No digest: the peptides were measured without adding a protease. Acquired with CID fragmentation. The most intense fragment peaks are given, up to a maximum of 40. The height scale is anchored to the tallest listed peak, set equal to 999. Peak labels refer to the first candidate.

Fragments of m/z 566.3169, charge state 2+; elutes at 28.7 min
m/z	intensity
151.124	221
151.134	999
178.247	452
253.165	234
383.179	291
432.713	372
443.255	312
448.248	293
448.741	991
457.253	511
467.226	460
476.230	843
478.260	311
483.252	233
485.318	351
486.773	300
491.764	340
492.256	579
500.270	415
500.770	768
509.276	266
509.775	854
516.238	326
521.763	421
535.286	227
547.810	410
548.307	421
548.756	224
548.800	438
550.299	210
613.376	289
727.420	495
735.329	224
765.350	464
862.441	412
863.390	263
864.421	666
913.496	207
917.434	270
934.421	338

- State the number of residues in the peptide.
  9 residues in total.

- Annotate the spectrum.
  253.17 (b2-NH3), 448.25 (b7-H2O(2+)), 448.74 (b7-NH3(2+)), 457.25 (b7(2+)), 485.32 (b4), 491.76 (b8-H2O(2+)), 492.26 (b8-NH3(2+)), 500.77 (b8(2+)), 509.78 (y8(2+)), 613.38 (b5), 727.42 (b6), 862.44 (y7), 913.50 (b7)

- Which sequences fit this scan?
  IRSKQNWSL
Confidence in the match: almost certain, 99%

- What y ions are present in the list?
  y7 and y8.